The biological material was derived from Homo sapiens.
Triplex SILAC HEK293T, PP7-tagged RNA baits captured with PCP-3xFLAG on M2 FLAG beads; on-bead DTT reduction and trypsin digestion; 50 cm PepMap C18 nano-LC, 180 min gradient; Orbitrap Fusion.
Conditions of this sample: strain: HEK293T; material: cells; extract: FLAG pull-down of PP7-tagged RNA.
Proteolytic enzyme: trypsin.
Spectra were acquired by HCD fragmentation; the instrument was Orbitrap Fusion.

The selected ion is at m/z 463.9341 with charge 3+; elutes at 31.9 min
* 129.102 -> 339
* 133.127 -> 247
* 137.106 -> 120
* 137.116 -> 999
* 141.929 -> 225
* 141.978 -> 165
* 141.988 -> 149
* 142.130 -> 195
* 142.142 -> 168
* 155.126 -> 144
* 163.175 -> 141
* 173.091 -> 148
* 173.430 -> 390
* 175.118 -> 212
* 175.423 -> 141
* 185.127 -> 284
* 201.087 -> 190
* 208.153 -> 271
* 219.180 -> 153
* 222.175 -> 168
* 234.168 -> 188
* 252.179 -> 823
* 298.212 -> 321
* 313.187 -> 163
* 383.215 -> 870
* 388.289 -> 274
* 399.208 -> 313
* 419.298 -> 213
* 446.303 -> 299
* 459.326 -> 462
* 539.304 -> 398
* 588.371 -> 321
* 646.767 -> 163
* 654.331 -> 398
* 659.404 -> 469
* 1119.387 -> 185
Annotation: b2++ (137.12), y1 (155.13), y2-H2O (234.17), y2 (252.18), y3 (388.29), y4 (459.33), y5 (588.37), y6 (659.40)
Putative peptide: K(+8.01)K(+8.01)AEEEAEAK(+8.01)PK(+8.01), probability 99%
PTMs: a heavy SILAC label on K1, a heavy SILAC label on K2, a heavy SILAC label on K10 and a heavy SILAC label on K12
Theoretical neutral mass: 1388.7817 Da
Precursor mass error: -0.9 ppm
Intensity explained: 34%
Bond coverage: 7 of 11
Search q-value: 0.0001
Source protein: Probable ATP-dependent RNA helicase DDX23 (DDX23, Q9BUQ8)
Protein positions: 151-162
Taxon: Homo sapiens
Measured neutral mass: 1388.780 Da
Order taken from the database: A3-E6